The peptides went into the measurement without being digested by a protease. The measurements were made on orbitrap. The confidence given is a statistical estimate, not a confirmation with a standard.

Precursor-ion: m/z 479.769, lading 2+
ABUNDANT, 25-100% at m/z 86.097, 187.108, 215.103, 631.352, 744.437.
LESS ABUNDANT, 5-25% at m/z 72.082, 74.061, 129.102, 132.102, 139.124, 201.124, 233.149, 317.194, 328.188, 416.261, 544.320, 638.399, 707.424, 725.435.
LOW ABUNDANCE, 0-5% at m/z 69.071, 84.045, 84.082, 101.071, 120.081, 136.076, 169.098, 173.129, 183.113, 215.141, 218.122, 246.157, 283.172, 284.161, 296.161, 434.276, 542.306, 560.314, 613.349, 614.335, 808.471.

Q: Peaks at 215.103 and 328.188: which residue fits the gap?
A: The observed gap, 113.085, agrees with the residue mass of leucine or isoleucine (L/I), 113.084.

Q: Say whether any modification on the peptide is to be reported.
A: Negative.

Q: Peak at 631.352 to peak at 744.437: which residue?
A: The difference is 113.085, which corresponds to leucine or isoleucine (L/I), residue mass 113.084.

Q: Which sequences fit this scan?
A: {"DVISQVARA": "99%"}

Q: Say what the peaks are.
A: [(631.352, "y6"), (86.097, "imm. L/I"), (187.108, "a2"), (744.437, "y7"), (215.103, "b2"), (544.320, "y5"), (416.261, "y4"), (72.082, "imm. V"), (317.194, "y3"), (201.124, "internal-IS"), (328.188, "b3"), (101.071, "imm. Q"), (173.129, "internal-IS-CO"), (246.157, "y2"), (84.045, "imm. Q-NH3"), (183.113, "internal-IS-H2O")]

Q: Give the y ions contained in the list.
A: y2, y3, y4, y5, y6 and y7.

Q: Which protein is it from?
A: Nuclear receptor subfamily 1 group D member 1 (NR1D1, P20393), residues 287 to 295.

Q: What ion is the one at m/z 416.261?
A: The m/z 416.261 peak is y4, meaning the last 4 residues (VARA), charge 1+.

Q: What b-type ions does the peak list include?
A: b2 and b3.